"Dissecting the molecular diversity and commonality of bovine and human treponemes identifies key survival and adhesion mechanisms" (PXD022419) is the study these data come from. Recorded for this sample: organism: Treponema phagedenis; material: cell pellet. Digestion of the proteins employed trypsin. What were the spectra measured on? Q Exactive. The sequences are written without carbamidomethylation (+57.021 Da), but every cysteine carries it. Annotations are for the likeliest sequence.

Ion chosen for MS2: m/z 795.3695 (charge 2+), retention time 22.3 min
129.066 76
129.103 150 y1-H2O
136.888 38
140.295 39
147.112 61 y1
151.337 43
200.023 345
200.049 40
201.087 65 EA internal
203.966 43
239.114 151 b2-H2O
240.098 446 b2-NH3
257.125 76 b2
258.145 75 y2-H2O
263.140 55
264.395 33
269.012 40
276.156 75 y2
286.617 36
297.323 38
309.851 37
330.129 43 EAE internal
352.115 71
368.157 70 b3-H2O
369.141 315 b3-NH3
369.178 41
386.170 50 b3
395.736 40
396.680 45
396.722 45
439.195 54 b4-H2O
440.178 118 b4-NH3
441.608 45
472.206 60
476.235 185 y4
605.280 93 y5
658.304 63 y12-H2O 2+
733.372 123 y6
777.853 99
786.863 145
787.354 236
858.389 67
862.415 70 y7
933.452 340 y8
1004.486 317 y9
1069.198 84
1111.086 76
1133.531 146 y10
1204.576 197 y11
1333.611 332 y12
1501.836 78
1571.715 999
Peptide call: QQEAEAAEKEAEEK - 99%
PTMs: none
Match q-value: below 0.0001
From protein: P83100 family protein (TPHV1_40016, A0A0B7GVL0)
Observed mass: 1588.724 Da